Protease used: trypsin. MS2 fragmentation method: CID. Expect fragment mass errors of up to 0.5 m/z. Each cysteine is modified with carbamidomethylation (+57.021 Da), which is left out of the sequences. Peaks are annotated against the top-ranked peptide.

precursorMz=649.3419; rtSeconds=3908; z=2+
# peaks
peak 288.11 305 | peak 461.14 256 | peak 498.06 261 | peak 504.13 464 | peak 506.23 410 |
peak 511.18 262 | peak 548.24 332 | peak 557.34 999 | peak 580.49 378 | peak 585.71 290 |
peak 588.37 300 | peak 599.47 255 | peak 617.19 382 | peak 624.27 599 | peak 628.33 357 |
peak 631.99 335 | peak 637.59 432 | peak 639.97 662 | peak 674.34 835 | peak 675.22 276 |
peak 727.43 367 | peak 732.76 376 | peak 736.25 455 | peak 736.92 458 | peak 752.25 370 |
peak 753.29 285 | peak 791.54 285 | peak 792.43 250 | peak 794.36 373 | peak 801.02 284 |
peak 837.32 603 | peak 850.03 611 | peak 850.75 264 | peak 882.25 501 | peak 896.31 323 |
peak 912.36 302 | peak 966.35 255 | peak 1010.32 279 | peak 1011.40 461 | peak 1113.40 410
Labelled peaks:
288.11 y2
461.14 b4
504.13 y4
557.34 y9²⁺
617.19 y5
624.27 b5
639.97 precursor-H2O²⁺
674.34 y6
675.22 y6 isotope
794.36 b7
837.32 y7
966.35 y8
1010.32 b9
1113.40 y9
ID: IAFQ[Deamidated]YGITDLR (confidence 99%)
Mods: deamidation on Q4 | Molecular formula: C60H92N14O18 | Share of listed intensity explained: 42% | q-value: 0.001 | Order not fixed by the main ion series: I1-A2, T8-D9, L10-R11